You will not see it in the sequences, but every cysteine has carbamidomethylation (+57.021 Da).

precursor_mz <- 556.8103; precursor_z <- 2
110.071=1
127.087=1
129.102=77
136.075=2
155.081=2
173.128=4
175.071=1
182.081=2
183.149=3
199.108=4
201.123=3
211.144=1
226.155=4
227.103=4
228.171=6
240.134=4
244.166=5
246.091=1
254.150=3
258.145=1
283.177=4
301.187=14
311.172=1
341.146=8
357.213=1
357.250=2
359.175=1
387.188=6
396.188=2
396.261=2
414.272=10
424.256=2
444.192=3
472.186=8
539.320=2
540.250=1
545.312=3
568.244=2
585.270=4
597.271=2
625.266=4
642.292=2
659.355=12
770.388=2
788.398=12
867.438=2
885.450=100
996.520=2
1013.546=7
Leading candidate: VKPENMLGPK
Assignment confidence: 99%
Alternative assignments: none
Modified residues: none
Intensity explained: 85%
Cleavages seen: 8 of 9
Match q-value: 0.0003
Source protein: Probable fumarate hydratase, mitochondrial (fum-1, O17214)
Residues: 492-501
Residues the ladder does not order: P9-K10
Peak assignments: y2 244.166, y3 301.187, y4 414.272, y5 545.312, y6 659.355, y7 788.398, y8 885.450, y9 1013.546, b2 228.171, y1-H2O 129.102, y2-H2O 226.155, y3-H2O 283.177, y4-H2O 396.261, y7-H2O 770.388, y8-H2O 867.438, y9-NH3 996.520, b2-NH3 211.144, GP-CO internal 127.087, GP internal 155.081, PE-CO internal 199.108, PE internal 227.103, NM internal 246.091, PEN internal 341.146, NML internal 359.175, PENM internal 472.186, PENML internal 585.270, PENMLG internal 642.292

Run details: organism=Caenorhabditis elegans. Sample conditions: strain: syp-4::ha(ie29); gfp::cosa-1(meIs8); genotype: HA-tagged SYP-4, GFP-tagged COSA-1; material: meiotic nuclei from germline; time: young adult (48 hours after L1); medium: peptone-enriched nematode growth medium with E. coli OP50; treatment: bait: anti-HA antibody (SYP-4::HA); extract: anti-HA immunoprecipitation, in-gel digestion. Proteins were digested with chymotrypsin.